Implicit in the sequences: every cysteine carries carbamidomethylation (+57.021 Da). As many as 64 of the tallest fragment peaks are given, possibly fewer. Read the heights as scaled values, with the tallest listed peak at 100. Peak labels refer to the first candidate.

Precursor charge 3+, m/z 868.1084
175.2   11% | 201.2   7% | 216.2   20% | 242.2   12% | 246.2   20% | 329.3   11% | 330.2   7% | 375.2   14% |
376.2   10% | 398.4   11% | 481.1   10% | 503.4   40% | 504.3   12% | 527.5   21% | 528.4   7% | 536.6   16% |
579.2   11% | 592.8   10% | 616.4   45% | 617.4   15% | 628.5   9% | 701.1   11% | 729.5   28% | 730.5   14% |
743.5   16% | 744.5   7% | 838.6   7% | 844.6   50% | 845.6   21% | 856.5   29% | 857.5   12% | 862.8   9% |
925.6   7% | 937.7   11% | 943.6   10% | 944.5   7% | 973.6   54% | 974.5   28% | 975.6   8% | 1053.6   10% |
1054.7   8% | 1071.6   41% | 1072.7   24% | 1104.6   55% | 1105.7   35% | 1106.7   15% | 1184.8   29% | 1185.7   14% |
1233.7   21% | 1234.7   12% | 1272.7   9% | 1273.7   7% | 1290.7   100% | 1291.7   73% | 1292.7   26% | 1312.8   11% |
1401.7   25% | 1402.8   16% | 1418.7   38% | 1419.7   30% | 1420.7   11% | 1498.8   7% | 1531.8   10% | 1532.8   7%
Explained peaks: 175.2 [y(1) +R]; 246.2 [y(2) +A]; 375.2 [y(3) +E]; 503.4 [y(4) +Q]; 616.4 [y(5) +I]; 729.5 [y(6) +I]; 844.6 [y(7) +D]; 973.6 [y(8) +E]; 1104.6 [y(9) +M]; 1233.7 [y(10) +E]; 1290.7 [y(11) +G]; 1418.7 [y(12) +Q]; 1531.8 [y(13) +I]; 398.4 [b(3) +KK(fo)L]; 628.5 [b(5) +ET]; 743.5 [b(6) +D]; 856.5 [b(7) +I]; 943.6 [b(8) +S]; 1071.6 [b(9) +Q]; 536.6 [b(9)^2]; 1184.8 [b(10) +I]; 592.8 [b(10)^2]; 1312.8 [b(11) +Q]; 1498.8 [b(13) +GE]; 937.7 [b(16)^2 +MED]; 1401.7 [y(12)-NH3]; 838.6 [b(7)-H2O]; 925.6 [b(8)-H2O]; 1053.6 [b(9)-H2O]; 527.5 [b(4) or b(9)-H2O^2]; 701.1 [y(12)-H2O^2 or b(18)^3]; 504.3 [y(4) isotope]; 617.4 [y(5) isotope]; 730.5 [y(6) isotope]; 744.5 [b(6) isotope]; 845.6 [y(7) isotope]; 857.5 [b(7) isotope]; 944.5 [b(8) isotope]; 974.5 [y(8) isotope]; 1072.7 [b(9) isotope]; 1105.7 [y(9) isotope]; 1185.7 [b(10) isotope]; 1234.7 [y(10) isotope]; 1291.7 [y(11) isotope]; 1402.8 [y(12)-NH3 isotope]; 1419.7 [y(12) isotope]; 1532.8 [y(13) isotope]
Rank 1: KK(fo)LETDISQIQGEMEDIIQEAR [likely] or K(fo)KLETDISQIQGEMEDIIQEAR [unlikely]
Too few site-determining ions to place the modification firmly.
Taxon: Homo sapiens | Observed mass: 2601.303 Da

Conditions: The sample originates from Homo sapiens. Label-free proteomic profiling of healthy human skeletal muscle biopsies from two groups, to describe molecular differences in muscle under physiological conditions. The proteomes of the two groups were compared as part of a combined morphological, transcriptomic and proteomic study. The sample: material: skeletal muscle biopsy; clinical group: healthy (no neuromuscular disorder); extract: whole tissue protein lysate, tryptic digest. Proteins were subjected to digestion with trypsin. Recorded with HCD fragmentation (instrument: Orbitrap Fusion Lumos). Low-resolution MS/MS; allow 0.5 m/z on fragment masses.